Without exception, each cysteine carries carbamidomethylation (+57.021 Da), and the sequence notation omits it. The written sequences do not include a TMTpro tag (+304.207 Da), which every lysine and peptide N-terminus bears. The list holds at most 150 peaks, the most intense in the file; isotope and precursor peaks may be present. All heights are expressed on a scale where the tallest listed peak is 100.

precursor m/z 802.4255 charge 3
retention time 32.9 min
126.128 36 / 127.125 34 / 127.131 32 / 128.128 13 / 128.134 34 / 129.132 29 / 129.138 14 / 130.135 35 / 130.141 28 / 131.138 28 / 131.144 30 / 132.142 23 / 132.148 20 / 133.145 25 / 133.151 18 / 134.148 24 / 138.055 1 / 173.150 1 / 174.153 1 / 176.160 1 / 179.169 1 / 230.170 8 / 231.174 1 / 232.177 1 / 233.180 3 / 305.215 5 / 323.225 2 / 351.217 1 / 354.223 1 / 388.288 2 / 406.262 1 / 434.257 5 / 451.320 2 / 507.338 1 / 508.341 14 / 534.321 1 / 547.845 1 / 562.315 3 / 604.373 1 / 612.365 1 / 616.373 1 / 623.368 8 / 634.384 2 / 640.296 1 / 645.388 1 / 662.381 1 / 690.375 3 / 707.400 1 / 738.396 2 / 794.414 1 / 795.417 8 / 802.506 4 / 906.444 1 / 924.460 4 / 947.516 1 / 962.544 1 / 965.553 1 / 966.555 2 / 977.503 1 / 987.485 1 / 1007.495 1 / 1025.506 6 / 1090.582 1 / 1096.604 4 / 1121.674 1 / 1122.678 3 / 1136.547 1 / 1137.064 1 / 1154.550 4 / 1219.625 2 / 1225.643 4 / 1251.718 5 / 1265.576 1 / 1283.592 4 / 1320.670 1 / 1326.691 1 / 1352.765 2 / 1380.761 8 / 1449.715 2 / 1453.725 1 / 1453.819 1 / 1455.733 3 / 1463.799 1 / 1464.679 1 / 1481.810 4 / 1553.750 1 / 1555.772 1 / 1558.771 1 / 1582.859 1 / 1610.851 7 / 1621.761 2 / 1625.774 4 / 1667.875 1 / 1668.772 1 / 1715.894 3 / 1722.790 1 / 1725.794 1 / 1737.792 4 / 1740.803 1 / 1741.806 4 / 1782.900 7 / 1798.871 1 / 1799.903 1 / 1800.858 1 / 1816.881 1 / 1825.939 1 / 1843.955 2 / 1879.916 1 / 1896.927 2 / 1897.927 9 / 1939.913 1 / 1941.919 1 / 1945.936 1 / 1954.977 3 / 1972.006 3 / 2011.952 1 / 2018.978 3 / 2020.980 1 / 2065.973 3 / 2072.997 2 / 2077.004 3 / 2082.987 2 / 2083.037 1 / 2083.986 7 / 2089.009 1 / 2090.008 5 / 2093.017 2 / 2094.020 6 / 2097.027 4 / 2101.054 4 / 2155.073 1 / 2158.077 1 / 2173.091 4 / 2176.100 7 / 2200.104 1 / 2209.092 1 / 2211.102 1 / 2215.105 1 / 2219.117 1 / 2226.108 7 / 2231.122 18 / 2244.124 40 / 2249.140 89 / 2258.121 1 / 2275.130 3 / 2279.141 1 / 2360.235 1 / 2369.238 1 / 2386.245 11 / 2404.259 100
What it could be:
* EQQKEETEGDDGK (confident, 99%)
Mods: only the fixed ones; Monoisotopic mass: 2404.2539 Da; Precursor mass error: +0.3 ppm; Explained intensity: 57%; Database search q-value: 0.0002; Order not fixed by the main ion series: none
Peak labels: {"126.128": "tag reporter", "127.125": "tag reporter", "127.131": "tag reporter", "128.128": "tag reporter", "128.134": "tag reporter", "129.132": "tag reporter", "129.138": "tag reporter", "130.135": "tag reporter", "130.141": "tag reporter", "131.138": "tag reporter", "131.144": "tag reporter", "132.142": "tag reporter", "132.148": "tag reporter", "133.145": "tag reporter", "133.151": "tag reporter", "134.148": "tag reporter", "305.215": "tag ion", "406.262": "a1", "434.257": "b1", "451.320": "y1", "508.341": "y2", "534.321": "a2", "562.315": "b2", "623.368": "y3", "662.381": "a3", "690.375": "b3", "738.396": "y4", "795.417": "y5", "906.444": "y6-H2O", "924.460": "y6", "977.503": "y12-H2O++", "1007.495": "y7-H2O", "1025.506": "y7", "1122.678": "b4", "1136.547": "y8-H2O", "1154.550": "y8", "1251.718": "b5", "1265.576": "y9-H2O", "1283.592": "y9", "1352.765": "a6", "1380.761": "b6", "1453.819": "a7", "1463.799": "b7-H2O", "1481.810": "b7", "1582.859": "a8", "1610.851": "b8", "1667.875": "b9", "1715.894": "y10", "1782.900": "b10", "1825.939": "y11-H2O", "1843.955": "y11", "1879.916": "b11-H2O", "1897.927": "b11", "1972.006": "y12"}

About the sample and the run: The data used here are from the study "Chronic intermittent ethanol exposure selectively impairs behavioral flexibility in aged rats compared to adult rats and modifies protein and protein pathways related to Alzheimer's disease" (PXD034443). The specimen is from Rattus norvegicus. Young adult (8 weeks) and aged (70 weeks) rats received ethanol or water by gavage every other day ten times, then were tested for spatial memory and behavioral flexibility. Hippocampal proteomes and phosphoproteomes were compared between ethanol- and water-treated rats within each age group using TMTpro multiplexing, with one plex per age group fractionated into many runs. Sample details: material: hippocampus; time: young adult (8 weeks old at start); tmt mix: ethanol gavage and water gavage rats; fraction: 12. The protease used was trypsin. Run on Q Exactive HF.